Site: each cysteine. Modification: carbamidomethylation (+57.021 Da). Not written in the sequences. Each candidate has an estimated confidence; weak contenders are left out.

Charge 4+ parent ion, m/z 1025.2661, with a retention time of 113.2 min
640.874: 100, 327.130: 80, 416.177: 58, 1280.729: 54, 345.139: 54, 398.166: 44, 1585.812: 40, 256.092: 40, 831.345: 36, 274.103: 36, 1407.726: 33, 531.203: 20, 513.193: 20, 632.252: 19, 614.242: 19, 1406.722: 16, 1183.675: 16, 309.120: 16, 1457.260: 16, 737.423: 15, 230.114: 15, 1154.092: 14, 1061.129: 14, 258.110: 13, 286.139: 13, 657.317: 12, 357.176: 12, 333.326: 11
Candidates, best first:
* [Acetyl]-SGSAADTQAVADAVTYQLGFHSIELNEPPLVHTAASLFK (possible, 40%)
Explained peaks:
ion	m/z
int(TQ)	230.11
b3-H2O	256.09
int(AAD)	258.11
b3	274.10
int(VAD)	286.14
b4-H2O	327.13
b4	345.14
int(ELN)	357.18
b5-H2O	398.17
b5	416.18
b6-H2O	513.19
b6	531.20
b7-H2O	614.24
b7	632.25
y12++	640.87
y7	737.42
b9	831.35
y21++	1154.09
y11	1183.68
y12	1280.73
y25++	1406.72

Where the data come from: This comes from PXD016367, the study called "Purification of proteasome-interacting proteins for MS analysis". Sample: Homo sapiens. The sample: strain: HCT116; material: cells; genotype: PSMD6-EGFP-3xFLAG knock-in (homozygous); treatment: formaldehyde cross-linking 0.2%; extract: anti-FLAG pull-down, FLAG peptide elution. Proteins were cut into peptides with trypsin. Peptides were fragmented with HCD and the spectra were recorded on Q Exactive.